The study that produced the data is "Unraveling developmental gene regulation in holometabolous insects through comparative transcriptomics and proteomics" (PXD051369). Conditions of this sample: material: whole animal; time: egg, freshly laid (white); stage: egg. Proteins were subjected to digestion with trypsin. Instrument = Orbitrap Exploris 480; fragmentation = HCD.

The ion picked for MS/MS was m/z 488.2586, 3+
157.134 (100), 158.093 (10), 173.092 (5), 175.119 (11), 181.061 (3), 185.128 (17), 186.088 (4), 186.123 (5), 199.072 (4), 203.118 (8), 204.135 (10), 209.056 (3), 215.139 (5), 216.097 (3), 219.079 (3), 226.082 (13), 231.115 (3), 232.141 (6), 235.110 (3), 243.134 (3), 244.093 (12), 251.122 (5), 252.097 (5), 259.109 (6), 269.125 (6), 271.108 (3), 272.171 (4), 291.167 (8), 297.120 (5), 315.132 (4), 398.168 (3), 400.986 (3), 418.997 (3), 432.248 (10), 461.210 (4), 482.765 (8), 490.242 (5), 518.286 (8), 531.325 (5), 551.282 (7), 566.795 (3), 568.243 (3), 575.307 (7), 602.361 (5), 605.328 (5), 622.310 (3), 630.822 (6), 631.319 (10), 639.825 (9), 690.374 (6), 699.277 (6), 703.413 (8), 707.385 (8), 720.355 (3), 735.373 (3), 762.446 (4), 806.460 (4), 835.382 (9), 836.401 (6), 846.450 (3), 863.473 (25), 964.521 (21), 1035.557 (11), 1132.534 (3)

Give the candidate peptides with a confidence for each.
AIENATGVRPYSGK
Match probability: 0.99

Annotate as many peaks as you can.
157.13,a2
158.09,internal-NA-CO
173.09,internal-AT
185.13,b2
186.09,internal-NA
186.12,y2-H2O
204.14,y2
215.14,internal-IE-CO
216.10,internal-EN-CO
226.08,internal-EN-H2O
243.13,internal-IE
244.09,internal-EN
291.17,y3
297.12,internal-ENA-H2O
315.13,internal-ENA
482.77,y9 2+
518.29,y10 2+
551.28,y5
566.80,y11-NH3 2+
575.31,y11 2+
630.82,y12-H2O 2+
631.32,y12-NH3 2+
639.83,y12 2+
707.39,y6
806.46,y7
846.45,y8-NH3
863.47,y8
964.52,y9
1035.56,y10

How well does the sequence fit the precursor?
Error -2.5 ppm vs. calculated m/z 488.2598.

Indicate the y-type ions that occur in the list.
y2, y3, y5, y6, y7, y8, y9, y10, y11 and y12.

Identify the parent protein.
Alanine--tRNA ligase, cytoplasmic (P21894), residues 269 to 282 (other genes whose proteins hold it: 1).

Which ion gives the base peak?
The peak at m/z 157.134 is the ion a2, which here means the first 2 residues (AI), charge 1+, minus CO.